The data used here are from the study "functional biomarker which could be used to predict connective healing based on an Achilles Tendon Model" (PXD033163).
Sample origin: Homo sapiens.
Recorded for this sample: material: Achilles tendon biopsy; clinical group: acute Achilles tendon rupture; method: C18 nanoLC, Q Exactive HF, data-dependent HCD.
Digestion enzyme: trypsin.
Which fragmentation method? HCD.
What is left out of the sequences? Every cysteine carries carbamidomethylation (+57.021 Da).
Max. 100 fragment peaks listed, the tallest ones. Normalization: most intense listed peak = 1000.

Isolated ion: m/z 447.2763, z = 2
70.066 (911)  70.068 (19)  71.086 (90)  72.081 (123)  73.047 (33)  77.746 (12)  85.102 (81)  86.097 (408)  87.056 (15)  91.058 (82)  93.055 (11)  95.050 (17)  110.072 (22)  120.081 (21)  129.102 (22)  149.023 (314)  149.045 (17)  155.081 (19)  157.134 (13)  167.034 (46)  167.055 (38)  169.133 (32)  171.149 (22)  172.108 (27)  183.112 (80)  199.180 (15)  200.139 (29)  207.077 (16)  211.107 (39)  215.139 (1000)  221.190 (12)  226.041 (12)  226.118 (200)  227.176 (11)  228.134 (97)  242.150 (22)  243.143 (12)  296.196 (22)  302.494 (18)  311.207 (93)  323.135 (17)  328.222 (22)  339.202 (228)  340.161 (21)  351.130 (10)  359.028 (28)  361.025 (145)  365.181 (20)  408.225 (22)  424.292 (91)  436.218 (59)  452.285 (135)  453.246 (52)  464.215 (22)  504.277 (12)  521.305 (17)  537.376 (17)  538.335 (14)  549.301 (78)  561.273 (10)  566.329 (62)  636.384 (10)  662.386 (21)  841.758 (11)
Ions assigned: 215.139 (y2 +PV); 328.222 (y3 +L); 228.134 (b2 +LN); 453.246 (b5 +PGA); 566.329 (b6 +L); 211.107 (b2-NH3); 365.181 (b4-NH3); 436.218 (b5-NH3); 549.301 (b6-NH3); 662.386 (b7-NH3); 200.139 (a2); 538.335 (a6); 155.081 (int(PG)); 199.180 (int(LL-CO)); 226.118 (int(PGA)); 227.176 (int(LL)); 242.150 (int(GAL)); 339.202 (int(PGAL)); 340.161 (int(NPGA)); 452.285 (int(PGALL)); 70.066 (immonium P); 72.081 (immonium V); 86.097 (immonium L/I); 87.056 (immonium N)
ID: LNPGALLPV
Probability: 95%
Modifications: none
Molecular formula: C42H72N10O11
Precursor mass error: -0.2 ppm
Share of listed intensity explained: 69%
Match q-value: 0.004
Protein: Thrombospondin-4 (THBS4, P35443)
Protein positions: 41-49
Species: Homo sapiens
Measured neutral mass: 892.538 Da
Termini: one end was not made by the enzyme
Order not shown by the fragments: L1-N2, P3-A5, P8-V9